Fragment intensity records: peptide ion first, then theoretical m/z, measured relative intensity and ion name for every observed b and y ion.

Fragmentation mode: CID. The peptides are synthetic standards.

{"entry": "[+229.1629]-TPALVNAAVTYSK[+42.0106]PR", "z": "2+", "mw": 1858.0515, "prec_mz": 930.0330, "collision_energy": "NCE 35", "data": [[272.172, 600, "y2+"], [331.218, 9999, "b1+"], [428.271, 100, "b2+"], [442.277, 1200, "y3+"], [482.267, 100, "y8++"], [499.308, 3601, "b3+"], [517.785, 100, "y9++"], [529.309, 2199, "y4+"], [612.392, 6899, "b4+"], [624.341, 100, "y11++"], [680.883, 300, "y12++"], [692.373, 2700, "y5+"], [711.460, 5497, "b5+"], [716.401, 300, "y13++"], [764.928, 2300, "y14++"], [793.420, 5600, "y6+"], [794.451, 5097, "b13++"], [825.503, 2800, "b6+"], [842.977, 400, "b14++"], [892.489, 3300, "y7+"], [896.540, 2800, "b7+"], [963.526, 3999, "y8+"], [967.577, 2500, "b8+"], [1034.563, 2900, "y9+"], [1066.646, 2800, "b9+"], [1148.606, 7499, "y10+"], [1167.693, 800, "b10+"], [1247.674, 3798, "y11+"], [1330.757, 400, "b11+"], [1360.758, 1100, "y12+"], [1417.789, 1200, "b12+"], [1431.795, 400, "y13+"], [1528.848, 6201, "y14+"], [1587.894, 200, "b13+"], [1684.947, 400, "b14+"]]}

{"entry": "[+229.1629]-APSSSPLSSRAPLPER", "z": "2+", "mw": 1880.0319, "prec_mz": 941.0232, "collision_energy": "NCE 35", "data": [[301.207, 1400, "b1+"], [398.260, 100, "b2+"], [401.214, 900, "y3+"], [485.292, 300, "b3+"], [572.324, 900, "b4+"], [600.333, 800, "b10++"], [611.351, 3000, "y5+"], [635.851, 500, "b11++"], [655.365, 200, "y12++"], [659.356, 1300, "b5+"], [682.388, 2199, "y6+"], [684.378, 300, "b12++"], [698.881, 300, "y13++"], [740.920, 1200, "b13++"], [742.397, 200, "y14++"], [756.409, 200, "b6+"], [789.446, 500, "b14++"], [790.923, 4499, "y15++"], [838.489, 400, "y7+"], [853.967, 9999, "b15++"], [869.493, 1100, "b7+"], [925.521, 1100, "y8+"], [956.525, 400, "b8+"], [1012.553, 300, "y9+"], [1043.557, 200, "b9+"], [1199.658, 1500, "b10+"], [1222.690, 1000, "y11+"], [1270.695, 1300, "b11+"], [1309.722, 400, "y12+"], [1396.754, 100, "y13+"], [1480.832, 1200, "b13+"], [1483.786, 100, "y14+"], [1577.885, 100, "b14+"], [1580.839, 1600, "y15+"], [1706.927, 6000, "b15+"]]}

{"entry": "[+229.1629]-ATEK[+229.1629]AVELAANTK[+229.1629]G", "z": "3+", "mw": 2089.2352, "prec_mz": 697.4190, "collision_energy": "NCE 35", "data": [[267.676, 100, "y3++"], [301.207, 400, "b1+"], [395.735, 100, "y6++"], [402.255, 300, "b2+"], [433.297, 1200, "y2+"], [444.781, 500, "b4++"], [452.277, 200, "y7++"], [480.300, 2400, "b5++"], [516.798, 600, "y8++"], [529.834, 3300, "b6++"], [531.298, 1100, "b3+"], [534.345, 1300, "y3+"], [566.332, 200, "y9++"], [594.355, 9999, "b7++"], [601.851, 700, "y10++"], [648.388, 3401, "y4+"], [650.897, 6000, "b8++"], [686.416, 3899, "b9++"], [719.425, 3100, "y5+"], [721.935, 3401, "b10++"], [778.956, 1899, "b11++"], [780.480, 1500, "y11++"], [790.462, 2800, "y6+"], [829.480, 1100, "b12++"], [845.001, 600, "y12++"], [888.555, 300, "b4+"], [895.525, 700, "y13++"], [903.546, 1700, "y7+"], [959.593, 2099, "b5+"], [1032.589, 1400, "y8+"], [1058.661, 300, "b6+"], [1131.657, 300, "y9+"], [1187.704, 300, "b7+"], [1202.694, 200, "y10+"], [1371.825, 200, "b9+"], [1442.862, 100, "b10+"]]}

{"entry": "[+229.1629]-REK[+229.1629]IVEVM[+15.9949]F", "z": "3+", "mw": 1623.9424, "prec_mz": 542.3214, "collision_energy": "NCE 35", "data": [[493.332, 9999, "b4++"], [515.314, 1817, "b2+"], [607.387, 3635, "b6++"], [656.921, 3635, "b7++"], [730.439, 3635, "b8++"]]}

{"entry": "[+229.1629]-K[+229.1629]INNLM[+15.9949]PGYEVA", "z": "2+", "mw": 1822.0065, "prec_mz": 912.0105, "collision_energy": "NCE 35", "data": [[318.166, 300, "y3+"], [587.428, 500, "b1+"], [594.862, 2199, "b6++"], [635.304, 3798, "y6+"], [643.389, 100, "b7++"], [671.899, 1000, "b8++"], [700.512, 400, "b2+"], [753.431, 3000, "b9++"], [782.339, 400, "y7+"], [814.555, 400, "b3+"], [817.952, 9999, "b10++"], [867.487, 6201, "b11++"], [928.598, 500, "b4+"], [1041.682, 2099, "b5+"], [1123.509, 300, "y10+"], [1188.718, 7997, "b6+"], [1342.792, 100, "b8+"]]}

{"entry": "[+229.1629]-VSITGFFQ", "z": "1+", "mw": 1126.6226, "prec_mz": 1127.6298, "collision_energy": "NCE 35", "data": [[329.239, 1400, "b1+"], [416.271, 3300, "b2+"], [441.213, 200, "y3+"], [498.235, 200, "y4+"], [529.355, 3501, "b3+"], [599.282, 500, "y5+"], [630.402, 4399, "b4+"], [687.424, 5000, "b5+"], [799.398, 400, "y7+"], [834.492, 9999, "b6+"], [981.561, 5097, "b7+"]]}

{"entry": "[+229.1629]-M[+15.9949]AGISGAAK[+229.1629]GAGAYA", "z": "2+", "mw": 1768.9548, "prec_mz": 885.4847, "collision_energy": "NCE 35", "data": [[377.206, 1000, "b1+"], [448.243, 500, "b2+"], [505.264, 700, "b3+"], [509.235, 400, "y6+"], [618.348, 1800, "b4+"], [631.371, 3501, "b9++"], [659.881, 1500, "b10++"], [695.400, 4099, "b11++"], [697.385, 500, "y14++"], [705.380, 1000, "b5+"], [723.911, 2700, "b12++"], [759.429, 9599, "b13++"], [762.402, 400, "b6+"], [833.439, 1700, "b7+"], [840.961, 9999, "b14++"], [866.493, 2600, "y7+"], [904.476, 900, "b8+"], [937.530, 2099, "y8+"], [1008.568, 900, "y9+"], [1065.589, 3501, "y10+"], [1152.621, 5200, "y11+"], [1261.734, 500, "b9+"], [1265.705, 1100, "y12+"], [1322.727, 2199, "y13+"], [1393.764, 1800, "y14+"]]}

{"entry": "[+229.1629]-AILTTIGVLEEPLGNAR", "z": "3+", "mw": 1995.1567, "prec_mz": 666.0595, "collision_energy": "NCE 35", "data": [[246.156, 400, "y2+"], [301.207, 400, "b1+"], [314.182, 400, "y6++"], [360.199, 400, "y3+"], [378.704, 200, "y7++"], [414.291, 500, "b2+"], [417.220, 1200, "y4+"], [443.225, 200, "y8++"], [499.767, 9999, "y9++"], [527.375, 700, "b3+"], [530.305, 900, "y5+"], [549.301, 500, "y10++"], [577.812, 700, "y11++"], [627.357, 9398, "y6+"], [628.423, 3501, "b4+"], [634.354, 700, "y12++"], [684.878, 400, "y13++"], [729.471, 700, "b5+"], [735.402, 100, "y14++"], [756.400, 3798, "y7+"], [791.944, 400, "y15++"], [842.555, 1500, "b6+"], [848.486, 200, "y16++"], [885.442, 4799, "y8+"], [899.576, 1899, "b7+"], [998.527, 4299, "y9+"], [1111.729, 800, "b9+"], [1154.616, 300, "y11+"], [1240.771, 200, "b10+"], [1369.814, 400, "b11+"]]}

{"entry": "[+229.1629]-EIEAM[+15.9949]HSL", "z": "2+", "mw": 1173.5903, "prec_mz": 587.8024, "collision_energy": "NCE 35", "data": [[356.193, 1200, "y3+"], [359.213, 200, "b1+"], [472.297, 600, "b2+"], [478.739, 5800, "b6++"], [522.255, 9999, "b7++"], [601.339, 1200, "b3+"], [672.377, 1000, "b4+"], [819.412, 4199, "b5+"], [956.471, 400, "b6+"]]}

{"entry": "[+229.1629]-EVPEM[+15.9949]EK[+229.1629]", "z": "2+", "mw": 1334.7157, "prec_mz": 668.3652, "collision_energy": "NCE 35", "data": [[359.213, 5800, "b1+"], [376.276, 1700, "y1+"], [439.728, 500, "y5++"], [458.281, 9999, "b2+"], [489.262, 700, "y6++"], [505.318, 600, "y2+"], [555.334, 200, "b3+"], [652.354, 1000, "y3+"], [684.377, 1400, "b4+"], [781.396, 200, "y4+"], [831.412, 200, "b5+"], [878.449, 7099, "y5+"], [960.455, 1000, "b6+"], [977.518, 1500, "y6+"]]}

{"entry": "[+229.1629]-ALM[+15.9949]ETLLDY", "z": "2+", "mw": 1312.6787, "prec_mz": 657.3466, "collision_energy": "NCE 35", "data": [[297.108, 4564, "y2+"], [410.192, 2609, "y3+"], [414.291, 217, "b2+"], [523.276, 870, "y4+"], [561.327, 435, "b3+"], [624.324, 652, "y5+"], [690.369, 652, "b4+"], [791.417, 2391, "b5+"], [904.501, 8476, "b6+"], [1017.585, 9999, "b7+"], [1132.612, 4347, "b8+"]]}